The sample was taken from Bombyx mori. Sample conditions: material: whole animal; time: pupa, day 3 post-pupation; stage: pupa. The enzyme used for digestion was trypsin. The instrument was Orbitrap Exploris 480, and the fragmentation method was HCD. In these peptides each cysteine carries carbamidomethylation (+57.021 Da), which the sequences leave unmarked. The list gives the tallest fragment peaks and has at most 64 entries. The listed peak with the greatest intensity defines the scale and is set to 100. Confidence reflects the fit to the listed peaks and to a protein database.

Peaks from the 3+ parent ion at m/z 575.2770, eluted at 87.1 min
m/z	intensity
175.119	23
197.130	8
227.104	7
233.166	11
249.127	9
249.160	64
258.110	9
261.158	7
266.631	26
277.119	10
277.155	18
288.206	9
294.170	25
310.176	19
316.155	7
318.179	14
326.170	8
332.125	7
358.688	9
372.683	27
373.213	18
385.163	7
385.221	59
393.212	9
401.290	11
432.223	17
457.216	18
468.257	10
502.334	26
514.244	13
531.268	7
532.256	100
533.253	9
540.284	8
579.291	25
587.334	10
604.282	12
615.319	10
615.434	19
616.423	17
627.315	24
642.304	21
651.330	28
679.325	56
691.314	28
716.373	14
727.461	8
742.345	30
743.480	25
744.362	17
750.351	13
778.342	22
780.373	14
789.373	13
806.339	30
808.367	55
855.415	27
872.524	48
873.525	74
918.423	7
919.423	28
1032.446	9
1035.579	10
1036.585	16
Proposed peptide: TGAHFQFENLFNGNK
Confidence: 90%
Elemental formula: C78H110N22O23; Calculated mass: 1722.8114 Da; Precursor error: -1.3 ppm; Taxon: Bombyx mori; Order not shown by the fragments: T1-F5, N9-L10, N14-K15
Identified fragments:
175.119	23	unknown
197.130	8	unknown
227.104	7	unknown
233.166	11	unknown
249.127	9	unknown
249.160	64	unknown
258.110	9	unknown
261.158	7	y2
266.631	26	unknown
277.119	10	unknown
277.155	18	unknown
288.206	9	unknown
294.170	25	unknown
310.176	19	unknown
316.155	7	unknown
318.179	14	y3
326.170	8	unknown
332.125	7	unknown
358.688	9	unknown
372.683	27	unknown
373.213	18	unknown
385.163	7	unknown
385.221	59	unknown
393.212	9	unknown
401.290	11	unknown
432.223	17	y4
457.216	18	unknown
468.257	10	unknown
502.334	26	unknown
514.244	13	b5
531.268	7	unknown
532.256	100	unknown
533.253	9	y9-NH3++
540.284	8	unknown
579.291	25	y5
587.334	10	unknown
604.282	12	unknown
615.319	10	unknown
615.434	19	unknown
616.423	17	unknown
627.315	24	unknown
642.304	21	b6
651.330	28	unknown
679.325	56	unknown
691.314	28	unknown
716.373	14	unknown
727.461	8	unknown
742.345	30	unknown
743.480	25	unknown
744.362	17	unknown
750.351	13	unknown
778.342	22	unknown
780.373	14	unknown
789.373	13	b7
806.339	30	unknown
808.367	55	unknown
855.415	27	unknown
872.524	48	unknown
873.525	74	unknown
918.423	7	b8
919.423	28	unknown
1032.446	9	unknown
1035.579	10	unknown
1036.585	16	unknown
Another precursor seems to contribute: RLDM(+15.99)FELDSFM(+15.99)YK, charge 3, m/z 576.27; its peaks: 310.176 is y2, 385.221 is b3, 457.216 is y3, 532.256 is b4, 604.282 is y4, 679.325 is b5, 691.314 is y5, 806.339 is y6, 808.367 is b6, 919.423 is y7